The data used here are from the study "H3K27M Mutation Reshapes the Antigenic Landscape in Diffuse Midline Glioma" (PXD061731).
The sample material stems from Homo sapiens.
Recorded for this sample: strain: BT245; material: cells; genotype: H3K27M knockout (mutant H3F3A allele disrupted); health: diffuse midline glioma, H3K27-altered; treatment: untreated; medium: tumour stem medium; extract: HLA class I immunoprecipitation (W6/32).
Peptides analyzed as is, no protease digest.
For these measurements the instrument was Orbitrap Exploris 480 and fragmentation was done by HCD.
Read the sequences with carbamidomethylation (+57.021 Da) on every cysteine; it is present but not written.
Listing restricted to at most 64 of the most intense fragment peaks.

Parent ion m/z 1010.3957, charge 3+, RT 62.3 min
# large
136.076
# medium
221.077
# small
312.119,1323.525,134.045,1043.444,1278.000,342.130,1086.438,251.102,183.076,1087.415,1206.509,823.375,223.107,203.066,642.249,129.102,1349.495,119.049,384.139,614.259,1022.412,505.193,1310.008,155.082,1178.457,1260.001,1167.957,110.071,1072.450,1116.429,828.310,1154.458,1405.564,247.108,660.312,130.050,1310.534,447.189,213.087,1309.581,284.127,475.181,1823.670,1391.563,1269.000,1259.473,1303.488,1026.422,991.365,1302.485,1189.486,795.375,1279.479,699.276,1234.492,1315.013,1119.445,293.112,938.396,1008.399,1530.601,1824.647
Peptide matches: {"[Gln->pyro-Glu]-QAEYPDEYHGEYQDDYPRDYQYSD": "very likely, 90%"}
Mods: cyclisation to pyroglutamate on the N-terminus
Elemental formula: C134H169N31O51
Calculated mass: 3028.1584 Da
Matched intensity: 74%
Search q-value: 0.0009
From protein: Calponin-3 (CNN3, Q15417)
Location: 301-324
Protein's organism: Homo sapiens
Measured neutral mass: 3028.165 Da
Stretches of unproven order: Q1-A2, P5-H9, G10-E11, Y12-D15, P17-Q21
Ion assignments: 134.045 is y1, 221.077 is y2, 384.139 is y3, 1043.444 is y8, 1206.509 is y9, 1278.000 is y20++, 183.076 is b2, 312.119 is b3, 475.181 is b4, 1116.429 is b9, 1302.485 is b11, 1823.670 is b15, 1323.525 is b21++, 203.066 is y2-H2O, 1026.422 is y8-NH3, 1189.486 is y9-NH3, 1269.000 is y20-H2O++, 1315.013 is b21-NH3++, 155.082 is a2, 284.127 is a3, 447.189 is a4, 213.087 is int(PD), 223.107 is int(YS-CO), 251.102 is int(YS), 293.112 is int(EY), 342.130 is int(PDE), 505.193 is int(EYPD), 642.249 is int(PDEYH), 660.312 is int(PRDYQ), 699.276 is int(PDEYHG), 823.375 is int(PRDYQY), 110.071 is H immonium, 136.076 is Y immonium, 1303.488 is b11 iso1